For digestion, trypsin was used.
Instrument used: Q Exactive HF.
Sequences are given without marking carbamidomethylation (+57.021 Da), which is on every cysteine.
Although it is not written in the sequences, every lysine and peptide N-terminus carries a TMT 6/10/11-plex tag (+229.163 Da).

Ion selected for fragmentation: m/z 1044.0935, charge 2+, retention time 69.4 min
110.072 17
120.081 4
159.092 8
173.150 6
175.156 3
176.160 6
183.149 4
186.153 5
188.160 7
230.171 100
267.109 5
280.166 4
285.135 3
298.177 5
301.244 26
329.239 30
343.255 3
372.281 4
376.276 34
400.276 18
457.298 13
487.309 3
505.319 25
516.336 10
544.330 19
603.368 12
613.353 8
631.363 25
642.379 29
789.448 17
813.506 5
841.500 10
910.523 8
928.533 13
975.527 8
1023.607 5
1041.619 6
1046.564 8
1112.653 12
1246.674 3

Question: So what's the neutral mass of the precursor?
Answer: Result 2086.172 Da; calc: (m/z − 1.00728) × 2.

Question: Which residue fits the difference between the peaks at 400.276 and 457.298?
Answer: The gap equals 57.022 and corresponds to glycine (G), which has a residue mass of 57.021.

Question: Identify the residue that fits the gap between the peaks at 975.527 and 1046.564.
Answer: Subtraction gives 71.037, which matches the residue mass of alanine (A) (71.037).

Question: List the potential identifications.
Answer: VAGSSPISIAWFHEK (prob. 99%)

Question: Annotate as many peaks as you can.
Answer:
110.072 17 Imm-H
120.081 4 Imm-F
159.092 8 Imm-W
173.150 6 ?
175.156 3 ?
176.160 6 ?
183.149 4 ?
186.153 5 ?
188.160 7 ?
230.171 100 tag ion
267.109 5 internal HE
280.166 4 internal SPI-H2O
285.135 3 internal FH
298.177 5 internal SPI
301.244 26 a1+
329.239 30 b1+
343.255 3 ?
372.281 4 a2+
376.276 34 y1+
400.276 18 b2+
457.298 13 b3+
487.309 3 y2-H2O+
505.319 25 y2+
516.336 10 a4+
544.330 19 b4+
603.368 12 a5+
613.353 8 b5-H2O+
631.363 25 b5+
642.379 29 y3+
789.448 17 y4+
813.506 5 a7+
841.500 10 b7+
910.523 8 b8-H2O+
928.533 13 b8+
975.527 8 y5+
1023.607 5 b9-H2O+
1041.619 6 b9+
1046.564 8 y6+
1112.653 12 b10+
1246.674 3 y8+

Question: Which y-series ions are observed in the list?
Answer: y1, y2, y3, y4, y5, y6 and y8.

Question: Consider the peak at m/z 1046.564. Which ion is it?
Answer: m/z 1046.564 corresponds to y6+, i.e. the last 6 residues (AWFHEK), charge 1+.

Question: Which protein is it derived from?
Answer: Titin (Ttn, A2ASS6), residues 6711 to 6725.